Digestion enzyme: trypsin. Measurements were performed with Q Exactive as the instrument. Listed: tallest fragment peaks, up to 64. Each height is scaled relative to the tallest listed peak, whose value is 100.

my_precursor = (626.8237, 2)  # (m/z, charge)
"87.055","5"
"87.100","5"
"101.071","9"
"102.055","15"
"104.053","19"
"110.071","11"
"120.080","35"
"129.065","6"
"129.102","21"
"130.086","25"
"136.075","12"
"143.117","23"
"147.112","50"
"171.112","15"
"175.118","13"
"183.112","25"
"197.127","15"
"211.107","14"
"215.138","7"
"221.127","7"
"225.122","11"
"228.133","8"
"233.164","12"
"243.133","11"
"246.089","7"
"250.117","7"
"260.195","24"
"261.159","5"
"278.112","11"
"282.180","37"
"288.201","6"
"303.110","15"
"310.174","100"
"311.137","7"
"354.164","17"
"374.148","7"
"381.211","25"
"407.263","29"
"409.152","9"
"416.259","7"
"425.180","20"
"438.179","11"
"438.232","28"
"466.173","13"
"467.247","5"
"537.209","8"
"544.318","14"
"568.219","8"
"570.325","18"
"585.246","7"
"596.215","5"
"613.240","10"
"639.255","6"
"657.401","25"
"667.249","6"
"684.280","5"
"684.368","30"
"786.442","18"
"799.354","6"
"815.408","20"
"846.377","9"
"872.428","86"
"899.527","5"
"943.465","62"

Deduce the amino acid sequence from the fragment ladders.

At charge 2+, a precursor m/z of 626.8237 gives a neutral mass of 1251.633 Da.

Reading the y ions from the C-terminus, with water plus a proton (19.018) as the start:
y1 147.112: +128.094 = K
y2 260.195: +113.083 = L/I
y3 407.263: +147.068 = F
y4 570.325: +163.062 = Y
y5 684.368: +114.043 = N
y6 815.408: +131.040 = M
y7 872.428: +57.020 = G
y8 943.465: +71.037 = A
Subtract the last y ion from the whole peptide (MH+): 309.18 = unidentified residues

b ladder as read from the N-terminus, with a proton (1.007) as the base:
b? 211.107: +210.100 = unidentified residues
b? 310.174: +99.067 = V
b? 381.211: +71.037 = A
b? 438.232: +57.021 = G
b? 846.377: +408.145 = unidentified residues
From the end of the b ladder to the whole peptide (MH+, less water): 388.25 = unidentified residues

These singly charged ions give only part of the sequence: (210.100 Da)VAGMNYFLK. L stands for leucine or isoleucine, which have the same mass.

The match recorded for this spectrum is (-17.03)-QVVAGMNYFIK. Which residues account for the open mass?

The gap of 210.100 is (-17.03)-QV, calculated 210.100.
Peptide mass: 1251.632 Da (calculated).

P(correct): 99%
Matched peaks: immonium N 87.055 | immonium Q 101.071 | immonium M 104.053 | immonium F 120.080 | int. AG 129.065 | y1-H2O 129.102 | y1-NH3 130.086 | immonium Y 136.075 | int. VA-CO 143.117 | y1 147.112 | int. VA 171.112 | a2 183.112 | b2 211.107 | int. VAG 228.133 | int. FI-CO 233.164 | int. MN 246.089 | int. NY-CO 250.117 | y2 260.195 | int. FI 261.159 | int. NY 278.112 | a3 282.180 | int. GMN 303.110 | b3 310.174 | int. YF 311.137 | int. AGMN 374.148 | b4 381.211 | y3 407.263 | int. MNY 409.152 | int. NYF 425.180 | b5 438.232 | int. GMNY 466.173 | y4 570.325 | y5 684.368 | y6 815.408 | b8 846.377 | y7 872.428 | y8 943.465